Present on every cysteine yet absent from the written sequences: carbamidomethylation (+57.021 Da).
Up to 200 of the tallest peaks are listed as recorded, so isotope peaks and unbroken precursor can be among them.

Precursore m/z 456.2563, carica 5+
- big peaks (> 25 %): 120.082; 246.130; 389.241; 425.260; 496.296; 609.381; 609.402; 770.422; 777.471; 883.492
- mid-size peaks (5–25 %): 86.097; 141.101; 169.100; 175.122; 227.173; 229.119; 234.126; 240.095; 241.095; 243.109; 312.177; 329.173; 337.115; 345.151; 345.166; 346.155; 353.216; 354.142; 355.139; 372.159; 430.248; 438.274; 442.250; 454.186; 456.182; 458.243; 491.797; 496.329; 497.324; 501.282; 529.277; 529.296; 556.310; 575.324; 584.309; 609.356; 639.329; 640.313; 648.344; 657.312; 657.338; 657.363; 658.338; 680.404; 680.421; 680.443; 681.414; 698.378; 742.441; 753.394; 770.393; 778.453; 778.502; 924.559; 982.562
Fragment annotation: 175.122 y1 +R, 312.177 y2 +H, 425.260 y3 +I, 496.296 y4 +A, 609.381 y5 +I, 680.421 y6 +A, 777.471 y7 +P, 389.241 y7 2+, 648.344 y11 2+, 458.243 b4, 529.277 b5 +A, 657.338 b6 +Q, 770.422 b7 +L, 883.492 b8 +L, 982.562 b9 +V, 639.329 b6-H2O, 640.313 b6-NH3, 753.394 b7-NH3, 246.130 a2, 430.248 a4, 501.282 a5, 227.173 int(LL), 229.119 int(VE), 243.109 int(QN), 353.216 int(PAIA), 86.097 immonium L/I, 120.082 immonium F
Best candidate: CIALAQLLVEQNFPAIAIHR (0.99)
Precursor error: -0.5 ppm | Matched intensity: 58% | Cleavages seen: 13 of 19 | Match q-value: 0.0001 | Organism: Homo sapiens | Measured neutral mass: 2276.245 Da | Order not fixed by the main ion series: C1-L4, E10-F13

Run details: The biological source of the sample is Homo sapiens. iPSC (585A1) protein digest analysed without prefractionation on a 2-m monolithic silica C18 capillary column, TripleTOF 5600; searched with ProteinPilot, X!Tandem and Comet against UniProt/Swiss-Prot human, 1% FDR. Conditions of this sample: strain: 585A1 induced pluripotent stem cell line; material: cells. The enzyme used for digestion was trypsin. Instrument used: TripleTOF 5600.